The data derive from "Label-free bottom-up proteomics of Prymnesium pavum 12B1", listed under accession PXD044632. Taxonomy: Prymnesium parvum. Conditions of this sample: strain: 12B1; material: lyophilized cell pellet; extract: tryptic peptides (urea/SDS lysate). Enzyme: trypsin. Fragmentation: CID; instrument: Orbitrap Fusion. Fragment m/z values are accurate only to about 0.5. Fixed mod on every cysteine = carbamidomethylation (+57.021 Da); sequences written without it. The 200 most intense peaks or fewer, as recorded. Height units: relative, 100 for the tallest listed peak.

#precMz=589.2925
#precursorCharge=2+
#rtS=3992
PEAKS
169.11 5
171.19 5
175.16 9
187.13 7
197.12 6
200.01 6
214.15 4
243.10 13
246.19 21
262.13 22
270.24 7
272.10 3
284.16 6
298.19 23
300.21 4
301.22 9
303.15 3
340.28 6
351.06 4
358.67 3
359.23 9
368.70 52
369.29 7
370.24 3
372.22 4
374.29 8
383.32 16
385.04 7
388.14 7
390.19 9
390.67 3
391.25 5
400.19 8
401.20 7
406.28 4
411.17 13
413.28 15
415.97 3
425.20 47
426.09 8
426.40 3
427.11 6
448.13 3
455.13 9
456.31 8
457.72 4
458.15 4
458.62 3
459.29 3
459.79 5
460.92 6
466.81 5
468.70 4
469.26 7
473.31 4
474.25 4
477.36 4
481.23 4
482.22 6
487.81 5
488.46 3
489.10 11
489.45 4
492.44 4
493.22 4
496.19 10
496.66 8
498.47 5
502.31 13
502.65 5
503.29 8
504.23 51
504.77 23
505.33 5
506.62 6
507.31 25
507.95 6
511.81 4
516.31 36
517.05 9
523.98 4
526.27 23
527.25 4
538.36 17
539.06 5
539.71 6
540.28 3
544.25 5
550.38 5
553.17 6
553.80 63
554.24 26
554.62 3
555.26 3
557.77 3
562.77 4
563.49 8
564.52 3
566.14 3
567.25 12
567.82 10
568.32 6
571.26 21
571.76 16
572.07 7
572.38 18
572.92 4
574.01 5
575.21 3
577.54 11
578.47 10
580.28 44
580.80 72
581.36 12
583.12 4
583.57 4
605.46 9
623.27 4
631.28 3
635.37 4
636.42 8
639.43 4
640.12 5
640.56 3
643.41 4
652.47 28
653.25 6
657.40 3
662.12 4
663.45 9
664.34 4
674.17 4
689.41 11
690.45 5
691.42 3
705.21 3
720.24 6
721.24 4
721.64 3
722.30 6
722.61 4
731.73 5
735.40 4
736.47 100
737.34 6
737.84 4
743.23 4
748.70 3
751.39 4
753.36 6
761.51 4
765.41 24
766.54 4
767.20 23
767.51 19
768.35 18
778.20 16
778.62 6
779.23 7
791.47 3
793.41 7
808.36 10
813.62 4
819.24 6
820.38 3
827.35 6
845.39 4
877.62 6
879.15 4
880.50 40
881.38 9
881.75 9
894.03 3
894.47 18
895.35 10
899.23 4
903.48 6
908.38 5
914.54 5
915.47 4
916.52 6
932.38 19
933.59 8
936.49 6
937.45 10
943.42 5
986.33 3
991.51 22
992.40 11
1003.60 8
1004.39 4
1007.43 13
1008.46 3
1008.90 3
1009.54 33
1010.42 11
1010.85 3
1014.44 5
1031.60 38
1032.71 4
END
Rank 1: APELDNLYSR
Est. probability: 0.99
Calculated mass: 1176.5775 Da; Share of listed intensity explained: 25%; Source protein: non-specific serine/threonine protein kinase (AB1Y20_005262, A0AB34J621); Species: Prymnesium parvum; Precursor neutral mass: 1176.570 Da
Labelled peaks:
- 175.16: y1
- 262.13: y2
- 425.20: y3
- 538.36: y4
- 652.47: y5
- 767.51: y6
- 880.50: y7
- 1009.54: y8
- 553.80: y9(2+)
- 169.11: b2
- 298.19: b3
- 411.17: b4
- 526.27: b5
- 753.36: b7
- 916.52: b8
- 1003.60: b9
- 991.51: y8-H2O
- 270.24: a3
- 383.32: a4
- 580.28: prec-H2O(2+)
- 426.09: y3 isotope
- 527.25: b5 isotope
- 881.38: y7 isotope
- 992.40: y8-H2O isotope
- 1010.42: y8 isotope